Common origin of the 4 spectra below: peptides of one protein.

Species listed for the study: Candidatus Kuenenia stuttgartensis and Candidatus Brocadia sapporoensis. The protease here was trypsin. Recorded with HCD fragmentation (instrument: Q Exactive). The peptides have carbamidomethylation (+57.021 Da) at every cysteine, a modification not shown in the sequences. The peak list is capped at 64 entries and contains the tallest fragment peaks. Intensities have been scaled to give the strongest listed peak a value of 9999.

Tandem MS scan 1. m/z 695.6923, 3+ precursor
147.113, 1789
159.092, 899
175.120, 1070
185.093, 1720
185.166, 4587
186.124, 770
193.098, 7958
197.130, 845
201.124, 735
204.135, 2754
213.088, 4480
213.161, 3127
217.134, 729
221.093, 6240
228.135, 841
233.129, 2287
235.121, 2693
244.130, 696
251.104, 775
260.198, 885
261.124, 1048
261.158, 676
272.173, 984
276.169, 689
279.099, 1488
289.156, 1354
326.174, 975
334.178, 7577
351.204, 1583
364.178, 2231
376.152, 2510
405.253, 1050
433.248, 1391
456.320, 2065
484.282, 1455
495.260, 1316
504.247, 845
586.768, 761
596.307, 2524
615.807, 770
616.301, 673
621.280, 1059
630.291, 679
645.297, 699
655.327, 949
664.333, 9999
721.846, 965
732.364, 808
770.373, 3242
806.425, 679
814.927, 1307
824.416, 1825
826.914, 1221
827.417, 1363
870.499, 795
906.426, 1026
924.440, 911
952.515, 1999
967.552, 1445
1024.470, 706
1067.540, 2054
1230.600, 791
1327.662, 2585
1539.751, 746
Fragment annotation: y1 147.113; internal PD-28 185.093; internal IV-28 185.166; y2-18 186.124; a2 193.098; internal VT 201.124; y2 204.135; internal PD 213.088; internal IV 213.161; b2 221.093; internal PY-28 233.129; internal DK 244.130; internal YD-28 251.104; internal PY 261.124; internal YD 279.099; internal LPD 326.174; b3 334.178; y3 351.204; internal DPY 376.152; a4 405.253; b4 433.248; y5 495.260; internal PYDK 504.247; y6 596.307; y11^2+ 615.807; y12-18^2+ 655.327; y12^2+ 664.333; y13^2+ 721.846; internal PYDKEV 732.364; y14^2+ 770.373; y8 824.416; y15^2+ 826.914; y15^2+ M+1 827.417; y9 952.515; y10 1067.540; y11 1230.600; y12 1327.662; y14 1539.751
Interpretation: GYIVLPDPYDKEVTGSFGK
Estimated confidence: very strong
Other contenders: none in contention

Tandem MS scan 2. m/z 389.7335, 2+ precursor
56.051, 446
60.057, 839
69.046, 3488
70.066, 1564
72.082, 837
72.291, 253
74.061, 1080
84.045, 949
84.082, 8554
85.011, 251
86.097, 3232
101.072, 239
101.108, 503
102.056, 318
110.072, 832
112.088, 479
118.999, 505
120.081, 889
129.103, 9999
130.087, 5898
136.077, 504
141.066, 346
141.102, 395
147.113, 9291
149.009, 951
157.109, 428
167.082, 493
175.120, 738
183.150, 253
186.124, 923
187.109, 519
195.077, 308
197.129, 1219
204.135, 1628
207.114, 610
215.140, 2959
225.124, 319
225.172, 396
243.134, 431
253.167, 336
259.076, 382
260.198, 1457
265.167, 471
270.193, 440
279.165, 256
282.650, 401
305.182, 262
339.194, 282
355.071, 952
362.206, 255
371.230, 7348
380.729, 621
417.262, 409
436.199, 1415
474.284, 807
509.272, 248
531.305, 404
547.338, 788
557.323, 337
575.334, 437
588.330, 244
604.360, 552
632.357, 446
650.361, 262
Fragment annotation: imm. T 74.061; imm. K-17 84.082; imm. L/I 86.097; imm. K 101.108; imm. R-17 112.088; imm. F 120.081; y1-18 129.103; y1-17 130.087; y1 147.113; y2-18 186.124; y2-17 187.109; y2 204.135; b2-17 253.167; b2 270.193; b5-18^2+ 279.165; y3 305.182; y4 362.206; p-18^2+ 380.729; b3 417.262; b4 474.284; y5 509.272; a5 547.338; b5-18 557.323; b5 575.334; a6 604.360; b6 632.357
Interpretation: RLFGTGK
Estimated confidence: very strong
Other contenders: none in contention

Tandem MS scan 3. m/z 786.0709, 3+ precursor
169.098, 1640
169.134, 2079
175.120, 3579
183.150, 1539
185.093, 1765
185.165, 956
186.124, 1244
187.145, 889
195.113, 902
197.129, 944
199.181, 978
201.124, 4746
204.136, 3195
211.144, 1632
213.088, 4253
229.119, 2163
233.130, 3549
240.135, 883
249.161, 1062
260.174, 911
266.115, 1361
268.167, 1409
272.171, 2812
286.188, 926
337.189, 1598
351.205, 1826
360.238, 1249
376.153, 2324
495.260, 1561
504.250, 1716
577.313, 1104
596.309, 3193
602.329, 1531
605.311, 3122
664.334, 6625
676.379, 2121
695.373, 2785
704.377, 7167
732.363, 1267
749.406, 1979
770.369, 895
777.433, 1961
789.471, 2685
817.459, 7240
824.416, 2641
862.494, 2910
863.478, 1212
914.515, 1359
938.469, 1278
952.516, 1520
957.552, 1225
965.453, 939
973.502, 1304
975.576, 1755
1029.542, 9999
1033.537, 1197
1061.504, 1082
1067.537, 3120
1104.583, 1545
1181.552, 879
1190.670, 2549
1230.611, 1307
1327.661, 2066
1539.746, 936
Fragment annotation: internal LP-28 183.150; internal PD-28 185.093; y2-18 186.124; internal VT 201.124; y2 204.136; internal LP 211.144; internal PD 213.088; internal EV 229.119; y3 351.205; internal DPY 376.153; y5 495.260; internal PYDK 504.250; a5 577.313; y6 596.309; b5 605.311; y12^2+ 664.334; a6 676.379; y7 695.373; b6 704.377; internal PYDKEV 732.363; y14^2+ 770.369; a7 789.471; b7 817.459; y8 824.416; b8 914.515; y9 952.516; b9 1029.542; y10 1067.537; y11 1230.611; y12 1327.661; y14 1539.746
Interpretation: DRGYIVLPDPYDKEVTGSFGK
Estimated confidence: very strong
Other contenders: none in contention

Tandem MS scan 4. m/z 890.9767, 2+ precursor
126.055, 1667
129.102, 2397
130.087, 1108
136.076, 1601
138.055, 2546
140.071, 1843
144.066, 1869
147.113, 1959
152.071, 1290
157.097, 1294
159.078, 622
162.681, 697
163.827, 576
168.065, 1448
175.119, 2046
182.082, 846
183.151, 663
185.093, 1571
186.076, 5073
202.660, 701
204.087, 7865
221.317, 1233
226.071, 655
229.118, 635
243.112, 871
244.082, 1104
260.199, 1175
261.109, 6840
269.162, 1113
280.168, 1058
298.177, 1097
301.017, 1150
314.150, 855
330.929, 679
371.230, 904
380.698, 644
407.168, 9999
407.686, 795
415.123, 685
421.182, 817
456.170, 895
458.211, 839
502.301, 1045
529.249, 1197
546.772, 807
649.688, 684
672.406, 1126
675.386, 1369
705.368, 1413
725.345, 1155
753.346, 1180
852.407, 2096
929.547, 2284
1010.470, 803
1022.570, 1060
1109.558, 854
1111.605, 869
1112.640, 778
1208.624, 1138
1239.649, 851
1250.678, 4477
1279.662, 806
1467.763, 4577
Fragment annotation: y1-18 129.102; y1-17 130.087; y1 147.113; a2 157.097; b2 185.093; y2 260.199; b3-18 280.168; b3 298.177; internal ANQ 314.150; y3-17 371.230; internal CASH 456.170; b4 458.211; y4 502.301; b5 529.249; y6 672.406; a7 725.345; b7 753.346; b8 852.407; y9 929.547; b10 1010.470; b11 1109.558; b12 1208.624; b13 1279.662
Interpretation: SPLCASHVGTVVANQIK
Estimated confidence: very strong
Other contenders: none in contention

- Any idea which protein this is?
  Glutamate synthase (NADPH) large chain (KsCSTR_24380, Q1Q3W5, Kuenenia stuttgartiensis).

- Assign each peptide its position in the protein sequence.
  DRGYIVLPDPYDKEVTGSFGK (245-265), GYIVLPDPYDKEVTGSFGK (247-265), SPLCASHVGTVVANQIK (405-421), RLFGTGK (448-454).

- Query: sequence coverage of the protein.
  Of the 579 residues in the protein, the peptides cover 45, or 8%.